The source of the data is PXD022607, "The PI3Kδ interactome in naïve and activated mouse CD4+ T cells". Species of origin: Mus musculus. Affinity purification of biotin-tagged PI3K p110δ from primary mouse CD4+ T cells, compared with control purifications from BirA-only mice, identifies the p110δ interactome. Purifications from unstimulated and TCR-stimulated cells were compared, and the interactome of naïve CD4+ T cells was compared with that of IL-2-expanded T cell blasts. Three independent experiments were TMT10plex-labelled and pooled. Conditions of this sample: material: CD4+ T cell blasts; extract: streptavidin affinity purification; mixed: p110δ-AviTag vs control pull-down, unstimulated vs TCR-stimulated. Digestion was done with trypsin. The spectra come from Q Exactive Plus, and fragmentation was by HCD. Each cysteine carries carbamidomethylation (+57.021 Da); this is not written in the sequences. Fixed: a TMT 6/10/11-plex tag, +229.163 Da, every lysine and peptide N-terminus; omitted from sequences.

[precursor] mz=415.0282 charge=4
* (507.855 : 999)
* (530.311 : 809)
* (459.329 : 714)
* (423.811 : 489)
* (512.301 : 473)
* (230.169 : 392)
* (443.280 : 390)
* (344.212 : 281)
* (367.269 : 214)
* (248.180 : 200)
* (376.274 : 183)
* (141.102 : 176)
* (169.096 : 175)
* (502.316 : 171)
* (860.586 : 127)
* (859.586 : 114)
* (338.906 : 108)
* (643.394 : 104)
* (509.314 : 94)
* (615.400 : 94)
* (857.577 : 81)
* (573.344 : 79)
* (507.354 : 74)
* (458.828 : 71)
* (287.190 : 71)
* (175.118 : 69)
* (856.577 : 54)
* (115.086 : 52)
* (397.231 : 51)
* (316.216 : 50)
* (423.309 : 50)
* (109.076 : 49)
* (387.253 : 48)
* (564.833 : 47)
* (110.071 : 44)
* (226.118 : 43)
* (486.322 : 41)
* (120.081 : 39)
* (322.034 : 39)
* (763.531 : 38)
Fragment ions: 376.274 -> y1 | 367.269 -> y2^2 | 423.811 -> y3^2 | 459.329 -> y4^2 | 507.855 -> y5^2 | 338.906 -> y5^3 | 287.190 -> b1 | 344.212 -> b2 | 443.280 -> b3 | 530.311 -> b4 | 643.394 -> b5 | 512.301 -> b4-H2O | 316.216 -> a2 | 502.316 -> a4 | 615.400 -> a5 | 141.102 -> internal-PA-CO | 169.096 -> internal-PA | 230.169 -> tag ion
Putative IDs:
1. GGVSLPALKK | 99%
Intensity explained: 80% | Cleavages seen: 9 of 9 | Order not fixed by the main ion series: none